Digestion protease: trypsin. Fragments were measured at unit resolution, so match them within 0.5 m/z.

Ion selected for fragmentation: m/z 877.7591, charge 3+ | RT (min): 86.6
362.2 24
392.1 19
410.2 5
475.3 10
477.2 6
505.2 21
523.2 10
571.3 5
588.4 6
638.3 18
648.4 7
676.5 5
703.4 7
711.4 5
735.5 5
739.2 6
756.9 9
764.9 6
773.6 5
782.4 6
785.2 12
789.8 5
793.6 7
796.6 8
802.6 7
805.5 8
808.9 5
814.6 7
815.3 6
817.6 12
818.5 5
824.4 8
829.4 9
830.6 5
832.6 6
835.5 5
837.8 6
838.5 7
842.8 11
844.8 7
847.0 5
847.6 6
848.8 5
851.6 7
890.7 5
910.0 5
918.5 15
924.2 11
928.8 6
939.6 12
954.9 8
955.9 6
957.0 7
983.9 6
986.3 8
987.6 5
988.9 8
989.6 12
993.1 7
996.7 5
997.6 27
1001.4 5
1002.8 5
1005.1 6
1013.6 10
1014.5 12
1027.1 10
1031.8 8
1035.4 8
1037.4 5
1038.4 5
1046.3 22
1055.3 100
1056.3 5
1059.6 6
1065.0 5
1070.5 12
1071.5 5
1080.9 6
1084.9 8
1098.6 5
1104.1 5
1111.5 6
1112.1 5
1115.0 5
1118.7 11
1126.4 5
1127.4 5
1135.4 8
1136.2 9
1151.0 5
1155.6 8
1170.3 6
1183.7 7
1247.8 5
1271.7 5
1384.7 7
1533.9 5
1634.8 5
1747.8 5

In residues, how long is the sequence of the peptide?
Residue count: 23.

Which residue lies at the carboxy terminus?
Lysine, K.

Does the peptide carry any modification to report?
Yes; cyclisation to pyroglutamate on the N-terminus.

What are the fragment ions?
[(362.2, "y(3)"), (475.3, "y(4)"), (588.4, "y(5)"), (703.4, "y(6)"), (817.6, "y(7)"), (918.5, "y(8)"), (989.6, "y(9)"), (1118.7, "y(10)"), (924.2, "y(16)^2+"), (997.6, "y(17)^2+"), (1055.3, "y(18)^2+"), (1111.5, "y(19)^2+"), (410.2, "b(4)"), (523.2, "b(5)"), (638.3, "b(6)"), (785.2, "b(7)"), (1271.7, "b(11)"), (1384.7, "b(12)"), (571.3, "y(5)-17"), (392.1, "b(4)-18"), (505.2, "b(5)-18"), (1013.6, "b(18)-18^2+"), (818.5, "y(7) isotope")]

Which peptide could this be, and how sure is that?
(pyro)-QPNSLDFATQWLEEATNDLLSQK
Confidence in the match: 99%
Other contenders: -

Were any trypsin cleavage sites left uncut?
Zero.